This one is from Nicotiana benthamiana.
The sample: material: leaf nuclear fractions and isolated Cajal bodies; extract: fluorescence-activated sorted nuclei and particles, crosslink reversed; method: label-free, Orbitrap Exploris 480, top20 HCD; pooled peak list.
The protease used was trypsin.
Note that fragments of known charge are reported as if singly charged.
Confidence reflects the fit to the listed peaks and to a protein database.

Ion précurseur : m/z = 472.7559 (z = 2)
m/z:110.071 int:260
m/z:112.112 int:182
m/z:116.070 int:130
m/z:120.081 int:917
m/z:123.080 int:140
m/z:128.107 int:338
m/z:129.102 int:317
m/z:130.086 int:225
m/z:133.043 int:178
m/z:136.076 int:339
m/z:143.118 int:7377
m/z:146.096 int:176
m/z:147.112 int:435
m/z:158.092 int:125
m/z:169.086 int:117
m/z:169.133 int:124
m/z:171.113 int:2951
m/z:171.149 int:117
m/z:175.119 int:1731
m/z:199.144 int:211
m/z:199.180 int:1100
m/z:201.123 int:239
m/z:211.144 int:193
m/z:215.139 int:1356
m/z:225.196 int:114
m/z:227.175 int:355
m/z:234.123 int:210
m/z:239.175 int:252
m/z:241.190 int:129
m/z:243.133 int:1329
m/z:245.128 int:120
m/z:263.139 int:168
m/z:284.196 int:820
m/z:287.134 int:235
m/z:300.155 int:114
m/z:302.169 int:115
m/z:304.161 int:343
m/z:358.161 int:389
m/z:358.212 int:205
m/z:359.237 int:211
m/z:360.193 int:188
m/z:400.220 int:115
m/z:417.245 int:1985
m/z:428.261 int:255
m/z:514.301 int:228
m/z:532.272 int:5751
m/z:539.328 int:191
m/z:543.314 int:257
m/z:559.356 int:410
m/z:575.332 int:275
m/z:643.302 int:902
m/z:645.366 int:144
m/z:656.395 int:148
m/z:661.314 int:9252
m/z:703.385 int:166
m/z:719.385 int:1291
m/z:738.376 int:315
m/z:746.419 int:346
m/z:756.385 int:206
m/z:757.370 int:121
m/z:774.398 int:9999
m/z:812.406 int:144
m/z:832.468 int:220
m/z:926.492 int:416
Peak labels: 175.119 is y1; 304.161 is y2; 417.245 is y3; 532.272 is y4; 661.314 is y5; 774.398 is y6; 171.113 is b2; 284.196 is b3; 158.092 is y1-NH3; 287.134 is y2-NH3; 400.220 is y3-NH3; 643.302 is y5-H2O; 756.385 is y6-H2O; 757.370 is y6-NH3; 143.118 is a2; 199.180 is internal-LL-CO; 215.139 is internal-LE-CO; 227.175 is internal-LL; 243.133 is internal-LE; 358.161 is internal-LED
Proposed peptide: GLLEDIER
ID confidence: high, 99%
Elemental formula: C40H69N11O15; Monoisotopic mass: 943.4975 Da; Mass error: -0.2 ppm; Stretches of unproven order: G1-L2